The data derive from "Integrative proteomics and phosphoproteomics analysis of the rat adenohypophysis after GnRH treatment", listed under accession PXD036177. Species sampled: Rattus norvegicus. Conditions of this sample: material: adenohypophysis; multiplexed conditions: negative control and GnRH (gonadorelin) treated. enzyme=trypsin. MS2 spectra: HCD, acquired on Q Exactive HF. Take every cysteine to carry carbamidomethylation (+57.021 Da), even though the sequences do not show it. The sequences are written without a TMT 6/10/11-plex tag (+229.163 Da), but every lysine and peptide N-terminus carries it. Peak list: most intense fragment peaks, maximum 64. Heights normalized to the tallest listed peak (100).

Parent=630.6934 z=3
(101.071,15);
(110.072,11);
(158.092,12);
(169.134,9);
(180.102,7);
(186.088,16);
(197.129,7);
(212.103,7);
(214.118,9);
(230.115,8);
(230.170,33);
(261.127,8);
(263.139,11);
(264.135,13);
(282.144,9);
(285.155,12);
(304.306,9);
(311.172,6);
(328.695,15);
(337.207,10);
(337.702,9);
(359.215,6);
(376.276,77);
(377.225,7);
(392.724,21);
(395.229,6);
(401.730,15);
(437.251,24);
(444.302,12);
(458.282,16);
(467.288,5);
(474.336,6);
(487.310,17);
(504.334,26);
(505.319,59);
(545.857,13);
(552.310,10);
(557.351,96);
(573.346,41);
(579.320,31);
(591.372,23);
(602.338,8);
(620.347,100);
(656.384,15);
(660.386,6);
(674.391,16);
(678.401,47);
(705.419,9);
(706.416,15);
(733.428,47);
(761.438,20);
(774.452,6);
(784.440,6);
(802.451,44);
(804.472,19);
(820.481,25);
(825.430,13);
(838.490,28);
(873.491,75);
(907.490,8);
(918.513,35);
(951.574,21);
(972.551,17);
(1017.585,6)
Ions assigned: y1 +K = 376.28, y2 +E = 505.32, y3 +D = 620.35, y4 +L = 733.43, y5 +A = 804.47, y6 +N = 918.51, y7 +V = 1017.59, b2 +TI = 444.30, b3 +E = 573.35, b4 +T = 674.39, b5 +Q = 802.45, b6 +A = 873.49, b7 +V = 972.55, y2-H2O = 487.31, y3-H2O = 602.34, b4-H2O = 656.38, b5-H2O = 784.44, a5 = 774.45, int. NA-CO = 158.09, int. NA = 186.09, int. TQ-H2O = 212.10, int. VN = 214.12, int. TQ = 230.12, int. AVN = 285.16, Q immonium = 101.07, whole tag = 230.17
Proposed sequence: TIETQAVNALDEK (0.99)
Modified residues: only the fixed ones
Chemical formula: C76[13C]8H142N18[15N]2O28
Calculated monoisotopic mass: 1889.0512 Da
Mass error: +3.8 ppm
Share of listed intensity explained: 54%
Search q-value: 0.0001
Source protein: Leucine zipper transcription factor-like protein 1 (Lztfl1, Q562C6)
Residues: 170-182
Species: Rattus norvegicus
Order not shown by the fragments: T1-I2